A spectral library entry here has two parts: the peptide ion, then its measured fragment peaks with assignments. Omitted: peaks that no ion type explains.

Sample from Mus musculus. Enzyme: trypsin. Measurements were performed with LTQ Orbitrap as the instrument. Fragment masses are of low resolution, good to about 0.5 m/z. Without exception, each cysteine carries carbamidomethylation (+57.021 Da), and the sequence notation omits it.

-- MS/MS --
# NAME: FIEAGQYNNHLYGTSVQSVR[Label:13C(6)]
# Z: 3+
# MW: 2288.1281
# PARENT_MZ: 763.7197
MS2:
261.2;0.04 "b2"
461.1;0.03 "b4"
495.3;0.04 "y4"
594.3;0.02 "y5"
644.5;0.03 "b11^2"
646.1;0.03 "b6"
681.2;0.04 "y6"
725.9;0.06 "b12^2"
741.0;0.11 "y13^2"
822.5;0.18 "y14^2"
839.4;0.09 "y8"
840.3;0.03 "y8 isotope"
886.3;0.06 "y15^2"
914.8;0.34 "y16^2"
950.6;0.51 "y17^2"
1005.8;0.19 "b18^2 or y18-H2O^2"
1015.1;1.00 "y18^2"
ID confidence: 99%